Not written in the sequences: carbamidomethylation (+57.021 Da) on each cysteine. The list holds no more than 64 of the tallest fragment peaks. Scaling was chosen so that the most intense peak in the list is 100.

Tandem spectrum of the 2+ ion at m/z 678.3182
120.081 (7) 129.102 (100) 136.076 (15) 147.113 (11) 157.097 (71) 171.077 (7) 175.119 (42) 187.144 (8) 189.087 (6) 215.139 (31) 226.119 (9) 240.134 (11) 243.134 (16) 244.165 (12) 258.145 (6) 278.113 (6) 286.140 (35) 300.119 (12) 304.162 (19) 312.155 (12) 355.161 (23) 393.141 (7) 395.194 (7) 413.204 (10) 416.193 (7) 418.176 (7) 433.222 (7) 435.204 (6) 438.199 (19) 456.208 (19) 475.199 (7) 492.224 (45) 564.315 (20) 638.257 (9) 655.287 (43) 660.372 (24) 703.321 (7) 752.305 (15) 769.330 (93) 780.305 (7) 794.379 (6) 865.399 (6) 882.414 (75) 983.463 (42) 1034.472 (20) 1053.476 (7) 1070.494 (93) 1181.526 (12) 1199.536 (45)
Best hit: [Carbamyl]-LESTLNYGMER
Match probability: 0.99
Other candidates: none
Mods: carbamylation on the N-terminus
Chemical formula: C56H90N16O21S
Calculated mass: 1354.6187 Da
Intensity explained: 79%
Protein: Coatomer subunit beta' (COPB2, P35606)
Residues: 263-273
Protein's organism: Homo sapiens
Measured neutral mass: 1354.622 Da
Stretches of unproven order: none
Labelled peaks:
120.081 (7)(?) 129.102 (100)(a1) 136.076 (15)(Y immonium) 147.113 (11)(?) 157.097 (71)(b1) 171.077 (7)(int. ST-H2O) 175.119 (42)(y1) 187.144 (8)(int. TL-CO) 189.087 (6)(int. ST) 215.139 (31)(int. TL) 226.119 (9)(?) 240.134 (11)(?) 243.134 (16)(?) 244.165 (12)(?) 258.145 (6)(a2) 278.113 (6)(int. NY) 286.140 (35)(b2) 300.119 (12)(?) 304.162 (19)(y2) 312.155 (12)(?) 355.161 (23)(b3-H2O) 393.141 (7)(?) 395.194 (7)(?) 413.204 (10)(?) 416.193 (7)(?) 418.176 (7)(y3-NH3) 433.222 (7)(?) 435.204 (6)(y3) 438.199 (19)(?) 456.208 (19)(b4-H2O) 475.199 (7)(y4-NH3) 492.224 (45)(y4) 564.315 (20)(?) 638.257 (9)(y5-NH3) 655.287 (43)(y5) 660.372 (24)(?) 703.321 (7)(?) 752.305 (15)(y6-NH3) 769.330 (93)(y6) 780.305 (7)(?) 794.379 (6)(?) 865.399 (6)(?) 882.414 (75)(y7) 983.463 (42)(y8) 1034.472 (20)(?) 1053.476 (7)(y9-NH3) 1070.494 (93)(y9) 1181.526 (12)(b10) 1199.536 (45)(y10)

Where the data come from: Sample organism: Homo sapiens. Experimental condition: clinical group: histologically normal; time: adult; material: monocytes; extract: basic reversed-phase peptide fractionation; method: basic reversed-phase fractionation, LTQ Orbitrap Elite; fraction: 07. Protease for the digest: trypsin. Ions fragmented via HCD.